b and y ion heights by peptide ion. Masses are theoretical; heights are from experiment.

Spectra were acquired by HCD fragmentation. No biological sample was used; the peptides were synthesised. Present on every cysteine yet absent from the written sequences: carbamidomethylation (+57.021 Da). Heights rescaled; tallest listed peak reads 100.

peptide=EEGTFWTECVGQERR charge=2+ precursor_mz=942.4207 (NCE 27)
175.119 33 <y1>; 331.220 44 <y2>; 452.725 10 <y7^2+>; 564.230 8 <b5>; 567.770 12 <y9^2+>;
645.343 6 <y5>; 734.344 11 <y11^2+>; 750.309 6 <b6>; 784.867 7 <y12^2+>; 813.378 100 <y13^2+>;
877.899 59 <y14^2+>; 904.442 14 <y7>; 980.400 9 <b8>; 1134.532 8 <y9>; 1320.611 9 <y10>;
1553.621 8 <b13>

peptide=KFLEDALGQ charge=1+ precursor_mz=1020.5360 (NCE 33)
147.076 16 <y1>; 204.098 23 <y2>; 276.171 20 <b2>; 317.182 13 <y3>; 388.219 6 <y4>;
389.255 41 <b3>; 503.246 4 <y5>; 518.297 54 <b4>; 632.289 6 <y6>; 633.324 79 <b5>;
704.361 95 <b6>; 745.373 7 <y7>; 817.445 100 <b7>; 874.467 35 <b8>

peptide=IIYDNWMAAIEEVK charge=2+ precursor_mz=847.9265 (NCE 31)
147.113 53 <y1>; 227.175 75 <b2>; 246.181 22 <y2>; 375.224 13 <y3>; 504.266 34 <y4>;
505.266 15 <b4>; 617.350 35 <y5>; 688.388 54 <y6>; 759.425 76 <y7>; 805.388 11 <b6>;
890.465 100 <y8>; 1076.544 48 <y9>; 1190.587 24 <y10>; 1305.614 36 <y11>; 1468.678 81 <y12>

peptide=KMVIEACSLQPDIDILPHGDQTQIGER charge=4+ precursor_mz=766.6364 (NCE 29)
175.119 6 <y1>; 181.095 1 <y3^2+>; 260.143 1 <b2>; 301.173 1 <b5^2+>; 336.691 6 <b6^2+>;
359.211 6 <b3>; 361.183 6 <y3>; 416.706 1 <b7^2+>; 460.222 4 <b8^2+>; 472.295 11 <b4>;
474.267 4 <y4>; 516.764 2 <b9^2+>; 570.773 6 <y10^2+>; 580.794 2 <b10^2+>; 601.338 12 <b5>;
619.300 35 <y11^2+>; 629.320 3 <b11^2+>; 635.322 60 <y17^3+>; 675.842 13 <y12^2+>; 703.373 2 <y6>;
732.384 13 <y13^2+>; 789.897 19 <y14^2+>; 831.432 6 <y7>; 832.406 13 <b7>; 846.439 21 <y15^2+>;
902.445 9 <y24^3+>; 903.953 11 <y16^2+>; 919.438 36 <b8>; 946.459 4 <y8>; 952.479 100 <y17^2+>;
1003.480 11 <y9>; 1016.508 5 <y18^2+>; 1032.522 25 <b9>; 1140.539 4 <y10>; 1160.580 15 <b10>;
1237.592 48 <y11>; 1350.676 7 <y12>

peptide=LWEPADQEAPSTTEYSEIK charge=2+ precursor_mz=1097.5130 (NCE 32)
260.197 9 <y2>; 300.171 34 <b2>; 429.213 8 <b3>; 476.271 14 <y4>; 639.335 18 <y5>;
869.425 9 <y7>; 883.410 25 <y16^2+>; 1154.558 100 <y10>; 1225.595 41 <y11>; 1354.637 8 <y12>;
1482.696 7 <y13>; 1597.723 10 <y14>; 1765.813 17 <y16>

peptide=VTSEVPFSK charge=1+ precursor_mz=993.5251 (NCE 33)
147.113 1 <y1>; 201.123 6 <b2>; 234.145 21 <y2>; 288.155 2 <b3>; 381.213 6 <y3>;
417.198 22 <b4>; 478.266 100 <y4>; 516.266 4 <b5>; 577.334 8 <y5>; 613.319 1 <b6>;
706.377 1 <y6>; 760.388 1 <b7>; 793.409 3 <y7>; 847.420 1 <b8>; 894.457 1 <y8>